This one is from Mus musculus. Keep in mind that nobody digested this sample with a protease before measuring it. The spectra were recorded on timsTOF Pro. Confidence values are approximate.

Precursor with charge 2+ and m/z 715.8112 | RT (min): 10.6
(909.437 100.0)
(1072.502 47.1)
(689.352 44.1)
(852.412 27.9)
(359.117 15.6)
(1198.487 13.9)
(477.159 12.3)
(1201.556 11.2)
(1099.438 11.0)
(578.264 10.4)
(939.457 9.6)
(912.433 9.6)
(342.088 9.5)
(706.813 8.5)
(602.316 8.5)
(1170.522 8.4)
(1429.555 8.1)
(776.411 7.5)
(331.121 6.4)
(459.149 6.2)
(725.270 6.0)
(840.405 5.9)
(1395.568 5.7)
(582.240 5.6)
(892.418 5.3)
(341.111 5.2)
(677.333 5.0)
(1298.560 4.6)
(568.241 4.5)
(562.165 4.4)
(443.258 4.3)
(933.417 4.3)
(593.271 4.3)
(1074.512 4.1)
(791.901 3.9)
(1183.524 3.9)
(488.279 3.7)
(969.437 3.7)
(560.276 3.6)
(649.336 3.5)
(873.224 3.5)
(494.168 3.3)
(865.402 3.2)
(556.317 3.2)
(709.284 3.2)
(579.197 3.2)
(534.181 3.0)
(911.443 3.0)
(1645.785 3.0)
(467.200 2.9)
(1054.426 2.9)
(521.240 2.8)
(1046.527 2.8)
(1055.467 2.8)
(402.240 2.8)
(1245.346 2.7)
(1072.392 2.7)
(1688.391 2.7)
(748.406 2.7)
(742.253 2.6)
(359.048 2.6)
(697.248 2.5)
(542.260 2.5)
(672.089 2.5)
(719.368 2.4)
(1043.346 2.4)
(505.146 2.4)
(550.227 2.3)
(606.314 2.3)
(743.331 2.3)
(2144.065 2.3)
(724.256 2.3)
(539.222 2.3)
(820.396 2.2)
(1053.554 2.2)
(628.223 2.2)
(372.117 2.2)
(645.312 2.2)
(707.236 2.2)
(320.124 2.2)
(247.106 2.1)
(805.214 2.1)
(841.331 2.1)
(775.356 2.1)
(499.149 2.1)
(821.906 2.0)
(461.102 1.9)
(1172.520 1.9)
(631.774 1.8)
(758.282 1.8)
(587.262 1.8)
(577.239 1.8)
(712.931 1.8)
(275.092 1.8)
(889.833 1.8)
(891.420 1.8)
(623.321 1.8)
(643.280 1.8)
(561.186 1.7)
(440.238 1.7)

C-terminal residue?
Aspartate, D.

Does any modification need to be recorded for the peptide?
Nope.

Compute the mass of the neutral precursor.
1429.608 Da, i.e. (m/z − 1.00728) × 2.

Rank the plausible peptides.
1. DNEYGYSNRVVD, confident, 99%

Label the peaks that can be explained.
909.437 y8 | 1072.502 y9 | 689.352 y6 | 852.412 y7 | 359.117 b3 | 1198.487 b10 | 1201.556 y10 | 1099.438 b9 | 342.088 b3-NH3 | 706.813 precursor-H2O^2+ | 602.316 y5 | 331.121 a3 | 892.418 y8-NH3 | 341.111 b3-H2O | 1298.560 y11-NH3 | 562.165 b5-NH3 | 1183.524 y10-H2O | 488.279 y4 | 579.197 b5 | 521.240 internal YSNR | 1055.467 y9-NH3 | 742.253 b6 | 505.146 b4-NH3 | 550.227 b9^2+ | 724.256 b6-H2O | 891.420 y8-H2O | 561.186 b5-H2O

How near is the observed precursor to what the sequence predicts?
With a calculated m/z of 715.8128, the error comes to -2.2 ppm.